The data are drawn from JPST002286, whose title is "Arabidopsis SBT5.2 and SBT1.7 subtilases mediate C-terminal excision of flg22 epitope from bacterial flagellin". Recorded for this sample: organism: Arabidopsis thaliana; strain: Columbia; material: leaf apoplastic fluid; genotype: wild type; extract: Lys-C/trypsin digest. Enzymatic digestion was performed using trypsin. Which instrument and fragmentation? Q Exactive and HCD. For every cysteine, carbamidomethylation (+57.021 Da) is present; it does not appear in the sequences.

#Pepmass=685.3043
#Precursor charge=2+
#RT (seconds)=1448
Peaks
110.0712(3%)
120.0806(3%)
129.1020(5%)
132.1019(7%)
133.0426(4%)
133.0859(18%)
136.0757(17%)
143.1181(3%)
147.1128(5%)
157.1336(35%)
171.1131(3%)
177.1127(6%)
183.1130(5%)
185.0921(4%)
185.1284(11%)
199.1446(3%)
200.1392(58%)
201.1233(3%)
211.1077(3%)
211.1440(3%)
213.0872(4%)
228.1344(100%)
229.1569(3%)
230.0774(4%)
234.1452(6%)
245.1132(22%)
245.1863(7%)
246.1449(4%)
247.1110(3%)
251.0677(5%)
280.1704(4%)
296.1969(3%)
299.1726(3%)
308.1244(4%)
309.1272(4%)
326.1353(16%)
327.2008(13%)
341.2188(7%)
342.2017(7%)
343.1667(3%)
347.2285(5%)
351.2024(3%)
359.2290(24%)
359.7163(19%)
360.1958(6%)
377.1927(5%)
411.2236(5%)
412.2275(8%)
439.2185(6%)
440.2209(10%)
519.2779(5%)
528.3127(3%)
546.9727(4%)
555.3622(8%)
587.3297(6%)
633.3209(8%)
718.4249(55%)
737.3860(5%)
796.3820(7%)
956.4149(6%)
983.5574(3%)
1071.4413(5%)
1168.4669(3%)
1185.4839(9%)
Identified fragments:
mz,ion
129.1020,y1-H2O
133.0426,immonium C(cam)
136.0757,immonium Y
147.1128,y1
157.1336,a2
185.1284,b2
234.1452,y2
299.1726,b3
347.2285,y3
519.2779,y5
633.3209,y6
796.3820,y7
956.4149,y8
1071.4413,y9
1168.4669,y10-NH3
1185.4839,y10
Candidate sequences:
- AINDCYNGDLSK (very strong, 99%)
Chemical formula: C56H88N16O22S
Matched intensity: 21%
Cleavages seen: 9 of 11
Precursor neutral mass: 1368.594 Da